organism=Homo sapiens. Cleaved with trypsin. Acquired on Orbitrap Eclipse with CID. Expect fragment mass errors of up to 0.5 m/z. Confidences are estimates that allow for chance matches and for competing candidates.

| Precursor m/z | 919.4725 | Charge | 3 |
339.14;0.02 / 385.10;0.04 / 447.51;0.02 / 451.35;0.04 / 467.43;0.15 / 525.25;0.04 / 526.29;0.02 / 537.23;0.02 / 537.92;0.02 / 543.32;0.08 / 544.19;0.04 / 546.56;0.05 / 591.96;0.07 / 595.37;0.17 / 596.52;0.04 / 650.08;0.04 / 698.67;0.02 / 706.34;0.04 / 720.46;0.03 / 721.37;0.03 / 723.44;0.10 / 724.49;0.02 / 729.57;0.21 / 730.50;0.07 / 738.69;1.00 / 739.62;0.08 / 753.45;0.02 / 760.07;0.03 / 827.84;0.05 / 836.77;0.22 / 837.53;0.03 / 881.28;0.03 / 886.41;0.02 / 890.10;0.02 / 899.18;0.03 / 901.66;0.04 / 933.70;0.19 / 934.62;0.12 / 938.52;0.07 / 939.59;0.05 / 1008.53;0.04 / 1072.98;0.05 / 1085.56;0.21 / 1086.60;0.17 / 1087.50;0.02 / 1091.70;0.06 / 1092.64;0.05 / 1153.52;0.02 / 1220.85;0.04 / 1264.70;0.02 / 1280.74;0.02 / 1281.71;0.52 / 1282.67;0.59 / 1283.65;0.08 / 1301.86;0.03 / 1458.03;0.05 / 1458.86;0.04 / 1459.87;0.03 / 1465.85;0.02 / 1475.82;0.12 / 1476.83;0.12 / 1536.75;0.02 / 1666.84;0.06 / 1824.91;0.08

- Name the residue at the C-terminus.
  K, that is, lysine.

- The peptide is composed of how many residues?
  The peptide has 21 residues.

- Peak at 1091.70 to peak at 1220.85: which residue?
  The observed gap, 129.15, agrees with the residue mass of glutamate (E), 129.04.

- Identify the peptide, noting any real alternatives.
  [+304.2071]-AAEC[+57.0215]SDFPVPSAEGTPIQGSK[+304.2071]
Match probability: 0.99

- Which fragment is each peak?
  y1 at 451.35; y3 at 595.37; y4 at 723.44; y6 at 933.70; y6 2+ at 467.43; y8 at 1091.70; y8 2+ at 546.56; y9 at 1220.85; y12 at 1475.82; y12 2+ at 738.69; y14 2+ at 836.77; b6 at 938.52; b7 at 1085.56; b7 2+ at 543.32; b9 at 1281.71; b11 at 1465.85; b12 at 1536.75; y12-H2O 2+ at 729.57; b12-H2O 2+ at 760.07; b17-H2O 2+ at 1008.53; y3 13C at 596.52; y6 13C at 934.62; b7 13C at 1086.60; y8 13C at 1092.64; y12 13C at 1476.83

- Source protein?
  Isoform 2 of Dystonin (DST, Q03001-8), residues 5031 to 5051.

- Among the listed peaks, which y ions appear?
  y1, y3, y4, y6, y8, y9, y12 and y14.

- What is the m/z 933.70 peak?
  m/z: 933.70 | Ion: y6 | Description: the last 6 residues (PIQGSK), charge 1+

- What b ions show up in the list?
  b6, b7, b9, b11 and b12.